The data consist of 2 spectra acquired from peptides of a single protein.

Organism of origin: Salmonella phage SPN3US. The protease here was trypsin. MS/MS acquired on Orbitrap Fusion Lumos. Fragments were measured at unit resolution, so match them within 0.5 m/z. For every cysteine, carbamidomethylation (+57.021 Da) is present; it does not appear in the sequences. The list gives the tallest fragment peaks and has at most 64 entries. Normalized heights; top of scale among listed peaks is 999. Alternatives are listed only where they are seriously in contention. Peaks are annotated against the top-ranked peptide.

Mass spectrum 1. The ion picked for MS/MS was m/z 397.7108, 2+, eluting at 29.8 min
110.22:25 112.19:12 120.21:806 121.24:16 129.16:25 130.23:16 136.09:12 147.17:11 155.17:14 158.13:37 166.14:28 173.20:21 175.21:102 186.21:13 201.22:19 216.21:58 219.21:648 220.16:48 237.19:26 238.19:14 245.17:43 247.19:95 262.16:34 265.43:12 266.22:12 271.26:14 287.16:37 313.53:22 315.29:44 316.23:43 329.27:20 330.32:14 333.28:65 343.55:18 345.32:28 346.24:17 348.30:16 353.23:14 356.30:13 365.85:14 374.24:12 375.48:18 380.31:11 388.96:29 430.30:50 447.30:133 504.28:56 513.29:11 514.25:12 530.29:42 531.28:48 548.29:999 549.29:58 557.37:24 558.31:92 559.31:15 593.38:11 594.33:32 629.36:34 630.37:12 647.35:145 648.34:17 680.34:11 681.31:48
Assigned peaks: y1 = 175.21, y2 = 262.16, y3 = 333.28, y4 = 447.30, y5 = 548.29, y6 = 647.35, b2 = 247.19, y1-NH3 = 158.13, y2-NH3 = 245.17, y4-NH3 = 430.30, y5-H2O = 530.29, y5-NH3 = 531.28, y6-H2O = 629.36, a2 = 219.21, y5 iso1 = 549.29, y6 iso1 = 648.34
Rank 1: FVTNASR (99%)

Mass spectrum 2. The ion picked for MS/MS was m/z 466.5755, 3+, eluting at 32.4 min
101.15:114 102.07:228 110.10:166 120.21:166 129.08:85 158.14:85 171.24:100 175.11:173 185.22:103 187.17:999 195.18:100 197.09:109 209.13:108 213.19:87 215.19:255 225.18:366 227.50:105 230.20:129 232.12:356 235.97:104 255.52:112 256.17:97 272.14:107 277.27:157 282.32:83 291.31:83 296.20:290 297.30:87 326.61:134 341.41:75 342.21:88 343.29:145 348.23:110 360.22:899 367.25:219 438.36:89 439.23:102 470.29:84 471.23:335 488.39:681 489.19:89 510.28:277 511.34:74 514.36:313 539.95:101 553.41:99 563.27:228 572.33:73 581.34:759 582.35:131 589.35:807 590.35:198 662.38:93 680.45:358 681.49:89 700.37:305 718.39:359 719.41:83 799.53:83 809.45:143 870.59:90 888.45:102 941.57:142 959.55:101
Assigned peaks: y1 = 175.11, y2 = 232.12, y3 = 360.22, y4 = 488.39, y5 = 589.35, y6 = 718.39, y8 = 888.45, y9 = 959.55, b2 = 215.19, b4 = 439.23, b5 = 510.28, b6 = 581.34, b6^2 = 291.31, b7 = 680.45, b8 = 809.45, y1-NH3 = 158.14, y3-H2O = 342.21, y4-H2O = 470.29, y5-NH3 = 572.33, b6-H2O^2 = 282.32, b7-H2O = 662.38, a2 = 187.17, y4-NH3 or y9-H2O^2 = 471.23, imm H = 110.10, b5 iso1 = 511.34, b6 iso1 = 582.35, y5 iso1 = 590.35, b7 iso1 = 681.49, y6 iso1 = 719.41
Rank 1: TLSHAAVETQQGR (99%)

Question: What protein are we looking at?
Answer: Putative virion structural protein 24 (SPN3US_0255, G5DEZ8).

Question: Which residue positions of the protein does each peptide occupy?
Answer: FVTNASR (41-47), TLSHAAVETQQGR (92-104).

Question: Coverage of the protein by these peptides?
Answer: 20 of its 291 residues (7%).